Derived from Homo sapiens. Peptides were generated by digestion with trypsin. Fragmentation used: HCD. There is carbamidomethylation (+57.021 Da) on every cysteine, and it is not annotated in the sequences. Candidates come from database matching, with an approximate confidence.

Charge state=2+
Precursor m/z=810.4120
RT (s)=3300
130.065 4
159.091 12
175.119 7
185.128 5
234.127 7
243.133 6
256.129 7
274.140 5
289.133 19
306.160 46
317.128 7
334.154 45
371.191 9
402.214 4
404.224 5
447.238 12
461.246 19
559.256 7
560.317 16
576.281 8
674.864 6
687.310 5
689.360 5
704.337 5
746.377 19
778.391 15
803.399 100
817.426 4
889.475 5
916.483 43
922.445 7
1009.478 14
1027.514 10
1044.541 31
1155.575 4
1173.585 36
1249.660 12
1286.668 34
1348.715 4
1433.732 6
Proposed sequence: WFLEQLGGEVGTQR (confidence 0.99)
Modifications: none
Calculated mass: 1618.8104 Da
Precursor error: -0.6 ppm
Matched intensity: 79%
Protein's organism: Homo sapiens
Observed mass: 1618.809 Da
Residues the ladder does not order: T12-Q13
Peaks accounted for: y8 at 803.399, a2 at 306.160, b2 at 334.154, y9 at 916.483, y11 at 1173.585, y12 at 1286.668, y10 at 1044.541, y7 at 746.377, y4 at 461.246, y5 at 560.317, b3 at 447.238, W immonium at 159.091, y10-NH3 at 1027.514, internal-LEQ at 371.191, b4 at 576.281, y1 at 175.119, internal-LE at 243.133, y13 at 1433.732, y6 at 689.360, b5-NH3 at 687.310, b5 at 704.337, y3 at 404.224, b6 at 817.426, y11-H2O at 1155.575